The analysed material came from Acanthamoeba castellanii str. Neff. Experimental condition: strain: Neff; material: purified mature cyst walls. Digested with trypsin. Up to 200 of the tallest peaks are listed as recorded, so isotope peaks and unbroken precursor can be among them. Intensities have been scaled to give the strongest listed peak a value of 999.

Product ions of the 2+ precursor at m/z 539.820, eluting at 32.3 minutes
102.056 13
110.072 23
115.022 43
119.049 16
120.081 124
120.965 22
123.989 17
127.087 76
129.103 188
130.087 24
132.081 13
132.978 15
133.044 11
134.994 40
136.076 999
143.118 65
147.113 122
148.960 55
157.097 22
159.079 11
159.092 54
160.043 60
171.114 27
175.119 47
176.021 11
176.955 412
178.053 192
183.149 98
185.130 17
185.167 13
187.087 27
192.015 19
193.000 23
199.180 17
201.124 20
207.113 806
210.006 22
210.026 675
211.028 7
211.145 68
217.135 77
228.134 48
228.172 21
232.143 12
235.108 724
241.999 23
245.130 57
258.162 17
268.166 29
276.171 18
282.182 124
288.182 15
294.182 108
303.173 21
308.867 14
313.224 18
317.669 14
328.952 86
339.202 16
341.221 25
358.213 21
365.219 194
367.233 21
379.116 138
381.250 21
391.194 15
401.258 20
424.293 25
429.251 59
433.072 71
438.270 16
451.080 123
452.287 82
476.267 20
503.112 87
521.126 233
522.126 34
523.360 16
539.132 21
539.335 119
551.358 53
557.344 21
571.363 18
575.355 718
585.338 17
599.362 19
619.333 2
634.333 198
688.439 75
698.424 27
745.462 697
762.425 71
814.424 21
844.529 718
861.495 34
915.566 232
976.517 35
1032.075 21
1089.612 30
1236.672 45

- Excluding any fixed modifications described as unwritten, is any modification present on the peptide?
  No.

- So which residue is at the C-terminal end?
  Lysine [K].

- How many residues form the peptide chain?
  Its length is 10 residues.

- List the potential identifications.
  YAVGLPIAFK
Estimated confidence: high, 99%
Alternatives: none found

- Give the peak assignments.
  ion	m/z
y1	147.113
y2	294.182
y3	365.219
y5	575.355
y5^2	288.182
y6	688.439
y7	745.462
y8	844.529
y9	915.566
b2	235.108
b4	391.194
y1-H2O	129.103
y1-NH3	130.087
y2-H2O	276.171
a2	207.113
internal AV-CO	143.118
internal VG	157.097
internal AV	171.114
internal LP-CO	183.149
internal IA	185.130
internal LP	211.145
internal AVG	228.134
internal GLP	268.166
internal PIA	282.182
internal AVGL	341.221
internal VGLP	367.233
internal GLPI	381.250
internal PIAF	429.251
imm(F)	120.081
imm(Y)	136.076

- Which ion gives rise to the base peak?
  It is imm(Y) at m/z 136.076: the immonium ion of tyrosine.

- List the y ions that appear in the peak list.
  y1, y2, y3, y5, y6, y7, y8 and y9.

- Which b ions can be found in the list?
  b2 and b4.

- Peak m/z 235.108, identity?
  m/z: 235.108 | Ion: b2 | Description: the first 2 residues (YA), charge 1+